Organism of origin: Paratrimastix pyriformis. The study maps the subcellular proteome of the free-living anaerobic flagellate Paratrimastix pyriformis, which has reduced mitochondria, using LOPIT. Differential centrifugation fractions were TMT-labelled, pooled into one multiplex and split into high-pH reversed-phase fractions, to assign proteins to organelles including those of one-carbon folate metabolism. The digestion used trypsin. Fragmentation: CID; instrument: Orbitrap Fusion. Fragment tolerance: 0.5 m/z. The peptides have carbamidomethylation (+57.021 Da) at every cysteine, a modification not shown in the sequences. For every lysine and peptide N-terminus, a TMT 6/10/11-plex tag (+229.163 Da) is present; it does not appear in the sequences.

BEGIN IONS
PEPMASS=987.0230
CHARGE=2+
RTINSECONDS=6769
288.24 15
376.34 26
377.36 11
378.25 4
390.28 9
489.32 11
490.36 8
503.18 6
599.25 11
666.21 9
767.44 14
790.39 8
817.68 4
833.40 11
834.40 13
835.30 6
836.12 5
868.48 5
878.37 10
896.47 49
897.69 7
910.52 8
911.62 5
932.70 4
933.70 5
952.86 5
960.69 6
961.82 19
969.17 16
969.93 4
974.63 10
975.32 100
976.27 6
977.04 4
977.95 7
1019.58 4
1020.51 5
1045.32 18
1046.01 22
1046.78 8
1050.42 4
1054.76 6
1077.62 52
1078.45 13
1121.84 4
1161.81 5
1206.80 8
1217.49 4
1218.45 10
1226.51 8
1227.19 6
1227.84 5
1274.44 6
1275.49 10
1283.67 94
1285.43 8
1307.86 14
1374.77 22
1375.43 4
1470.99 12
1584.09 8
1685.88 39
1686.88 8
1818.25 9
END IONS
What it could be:
1. CLYTEPGPAGVPVDLR	99%
Elemental formula: C85[13C]4H142N21[15N]O26S
Theoretical neutral mass: 1972.0291 Da
Precursor error: +1.2 ppm
Intensity explained: 35%
Bond coverage: 8 of 15
Protein match: HECT E3 ubiquitin ligase (PAPYR_1323, A0ABQ8UTH5)
Residues: 2519-2534
Measured neutral mass: 1972.031 Da
Residues whose order the peaks leave open: P6-G7, P8-V11, P12-D14, L15-R16
Fragment annotation:
1077.62: y11
896.47: b5
1685.88: b14
1374.77: b11
288.24: y2
767.44: b4
1307.86: y13
1078.45: y11 M+1
599.25: y5
878.37: b5-H2O
666.21: b3
390.28: b1
1206.80: y12
1686.88: b14 M+1
977.95: p-H2O 2+
503.18: b2
868.48: a5
1050.42: b7